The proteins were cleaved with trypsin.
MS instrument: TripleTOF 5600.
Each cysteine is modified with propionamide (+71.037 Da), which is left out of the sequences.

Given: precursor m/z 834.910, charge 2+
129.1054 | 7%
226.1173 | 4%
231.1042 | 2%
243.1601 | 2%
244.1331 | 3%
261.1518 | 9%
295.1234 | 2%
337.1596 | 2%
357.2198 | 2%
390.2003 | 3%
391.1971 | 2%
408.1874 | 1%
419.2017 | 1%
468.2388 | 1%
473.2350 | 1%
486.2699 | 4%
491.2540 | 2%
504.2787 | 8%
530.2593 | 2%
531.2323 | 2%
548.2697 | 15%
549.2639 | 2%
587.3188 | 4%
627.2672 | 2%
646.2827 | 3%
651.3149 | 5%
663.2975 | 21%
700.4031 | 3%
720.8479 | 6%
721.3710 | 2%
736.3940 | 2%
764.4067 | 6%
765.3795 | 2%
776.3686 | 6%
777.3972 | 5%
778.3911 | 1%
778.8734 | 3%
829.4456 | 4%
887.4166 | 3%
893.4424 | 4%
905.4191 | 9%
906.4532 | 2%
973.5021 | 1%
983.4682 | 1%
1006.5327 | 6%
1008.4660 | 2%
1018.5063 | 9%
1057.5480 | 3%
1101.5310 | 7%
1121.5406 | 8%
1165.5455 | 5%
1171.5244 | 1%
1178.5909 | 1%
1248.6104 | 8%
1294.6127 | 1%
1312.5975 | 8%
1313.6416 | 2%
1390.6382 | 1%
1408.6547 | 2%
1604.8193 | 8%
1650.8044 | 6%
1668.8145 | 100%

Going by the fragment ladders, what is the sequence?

The 2+ precursor ion, m/z 834.910, has neutral mass 1667.805 Da.

Here is the y series, read from the C-terminus and starting from water plus a proton (19.018):
y2 261.1518: +242.1340 = a mass that would fit E + L/I, or K + N
y3 390.2003: +129.0485 = E
y4 491.2540: +101.0537 = T
y5 548.2697: +57.0157 = G
y6 663.2975: +115.0278 = D
y7 776.3686: +113.0711 = L/I
y8 905.4191: +129.0505 = E
y9 1018.5063: +113.0872 = L/I
y10 1165.5455: +147.0392 = M(+15.99)
y11 1312.5975: +147.0520 = F
Delta mass, final y ion to intact peptide (MH+): 356.22 = a stretch that the mass alone does not identify

b series, reading in from the N-terminus, initial value a proton (1.007):
b 357.2198: +356.2125 = a stretch that the mass alone does not identify
b 504.2787: +147.0589 = F
b 651.3149: +147.0362 = M(+15.99)
b 764.4067: +113.0918 = L/I
b 893.4424: +129.0357 = E
b 1006.5327: +113.0903 = L/I
b 1121.5406: +115.0079 = D
b 1408.6547: +287.1141 = a mass that would fit C(+71.04) + L/I, or T + W
Delta mass, final b ion to full peptide (MH+ minus water): 242.15 = a mass that would fit K + N

Sequence with mass gaps: <gap 356.2125>FM[Oxidation]LELDGTE<gap 242.1340>. L stands for leucine or isoleucine, which have the same mass.

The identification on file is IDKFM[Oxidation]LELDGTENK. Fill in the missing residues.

356.2125 Da is IDK, whose residues add up to 356.206.
242.1340 Da is NK, whose residues add up to 242.138.
Its calculated mass is 1667.808 Da, and the precursor gives 1667.805.

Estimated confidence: 99%
What each peak is:
ion	m/z
y2	261.1518
y3	390.2003
y4	491.2540
y5	548.2697
y6	663.2975
y7	776.3686
y8	905.4191
y9	1018.5063
y10	1165.5455
y11	1312.5975
y12++	720.8479
b3	357.2198
b4	504.2787
b5	651.3149
b6	764.4067
b7	893.4424
b8	1006.5327
b9	1121.5406
b10	1178.5909
b12	1408.6547
y2-NH3	244.1331
y4-H2O	473.2350
y5-H2O	530.2593
y5-NH3	531.2323
y8-H2O	887.4166
y11-CH4SO	1248.6104
y11-H2O	1294.6127
b4-H2O	486.2699
b5-CH4SO	587.3188
b6-CH4SO	700.4031
b7-CH4SO	829.4456
b12-H2O	1390.6382
precursor	1668.8145
DKF internal	391.1971